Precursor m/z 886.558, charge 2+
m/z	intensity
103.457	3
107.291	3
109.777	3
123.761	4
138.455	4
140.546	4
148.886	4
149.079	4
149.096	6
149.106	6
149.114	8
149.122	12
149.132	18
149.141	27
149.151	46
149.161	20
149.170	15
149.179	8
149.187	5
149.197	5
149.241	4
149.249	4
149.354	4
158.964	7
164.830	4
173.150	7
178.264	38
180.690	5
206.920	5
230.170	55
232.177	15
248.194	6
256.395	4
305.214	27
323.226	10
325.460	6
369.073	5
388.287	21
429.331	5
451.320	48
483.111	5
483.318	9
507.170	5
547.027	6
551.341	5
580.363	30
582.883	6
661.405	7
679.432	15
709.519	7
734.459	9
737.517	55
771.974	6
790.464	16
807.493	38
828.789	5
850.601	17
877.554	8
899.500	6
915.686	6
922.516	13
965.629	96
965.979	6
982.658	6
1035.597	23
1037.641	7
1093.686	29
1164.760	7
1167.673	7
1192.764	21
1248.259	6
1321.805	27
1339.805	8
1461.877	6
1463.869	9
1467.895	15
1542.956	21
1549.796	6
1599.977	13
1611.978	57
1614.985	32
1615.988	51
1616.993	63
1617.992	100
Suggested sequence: (tmtpro)-K(tmtpro)LDQVEK(tmtpro)
Conf.: 99%
Lower-ranked matches: none
Calculated monoisotopic mass: 1771.1025 Da
Bonds covered: 6 of 6
Precursor neutral mass: 1771.101 Da
Residues the ladder does not order: none
Peak identities: 451.320 y1+, 580.363 y2+, 679.432 y3+, 807.493 y4+, 922.516 y5+, 1035.597 y6+, 737.517 b1+, 850.601 b2+, 965.629 b3+, 1093.686 b4+, 1192.764 b5+, 1321.805 b6+, 661.405 b6++, 790.464 y4-NH3+, 709.519 a1+, 1164.760 a5+, 877.554 parent-H2O++, 305.214 intact tag

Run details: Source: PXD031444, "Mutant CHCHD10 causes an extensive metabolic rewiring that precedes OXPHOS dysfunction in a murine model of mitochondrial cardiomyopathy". Species: Mus musculus. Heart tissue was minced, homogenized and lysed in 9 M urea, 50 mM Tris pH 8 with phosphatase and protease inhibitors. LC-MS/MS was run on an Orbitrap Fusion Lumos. Conditions of this sample: material: heart. The protease used was trypsin. Tandem mass spectra were obtained on Orbitrap Fusion Lumos by means of HCD fragmentation.